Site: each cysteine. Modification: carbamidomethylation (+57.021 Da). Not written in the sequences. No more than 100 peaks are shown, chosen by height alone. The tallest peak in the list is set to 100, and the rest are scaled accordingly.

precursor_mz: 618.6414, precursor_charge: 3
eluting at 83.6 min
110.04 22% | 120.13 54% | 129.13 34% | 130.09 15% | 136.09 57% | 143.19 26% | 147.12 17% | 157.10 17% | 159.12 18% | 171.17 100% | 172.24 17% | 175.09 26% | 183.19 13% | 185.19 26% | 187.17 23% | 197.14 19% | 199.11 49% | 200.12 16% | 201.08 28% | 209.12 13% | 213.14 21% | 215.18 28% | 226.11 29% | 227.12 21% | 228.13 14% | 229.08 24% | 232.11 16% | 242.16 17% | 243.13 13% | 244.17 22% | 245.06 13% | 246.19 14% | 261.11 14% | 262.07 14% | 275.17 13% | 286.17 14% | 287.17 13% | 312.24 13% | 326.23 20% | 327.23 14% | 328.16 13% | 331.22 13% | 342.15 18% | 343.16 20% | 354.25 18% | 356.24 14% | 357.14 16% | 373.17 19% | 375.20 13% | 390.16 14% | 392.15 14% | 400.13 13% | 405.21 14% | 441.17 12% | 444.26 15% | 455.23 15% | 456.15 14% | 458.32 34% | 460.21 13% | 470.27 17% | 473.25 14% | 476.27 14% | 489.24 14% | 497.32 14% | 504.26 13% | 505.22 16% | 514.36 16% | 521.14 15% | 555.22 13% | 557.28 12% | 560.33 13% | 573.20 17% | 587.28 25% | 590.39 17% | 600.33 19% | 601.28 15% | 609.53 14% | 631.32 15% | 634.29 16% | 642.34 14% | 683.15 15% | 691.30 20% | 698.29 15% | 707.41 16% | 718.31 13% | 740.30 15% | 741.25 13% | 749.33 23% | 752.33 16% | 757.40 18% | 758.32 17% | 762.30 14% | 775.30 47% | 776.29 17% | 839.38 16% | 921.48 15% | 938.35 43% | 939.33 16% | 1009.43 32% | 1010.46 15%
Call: EITEPQFAYGMEGLLR
Reliability: 99%
PTMs: none; Precursor error: -0.3 ppm; Bond coverage: 9 of 15; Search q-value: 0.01; Observed mass: 1852.902 Da
What each peak is: y1 175.09; y4 458.32; y5 587.28; y6 718.31; y7 775.30; y8 938.35; y9 1009.43; y9²⁺ 505.22; y12²⁺ 691.30; b4 473.25; b6 698.29; y4-NH3 441.17; Imm-F 120.13; Imm-Y 136.09; y7 13C 776.29; y8 13C 939.33; y9 13C 1010.46

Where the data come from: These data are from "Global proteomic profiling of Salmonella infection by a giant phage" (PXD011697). The sample was prepared from Salmonella phage SPN3US. The proteins had been digested by trypsin. Which instrument? Orbitrap Fusion Lumos. Fragments were measured at unit resolution, so match them within 0.5 m/z.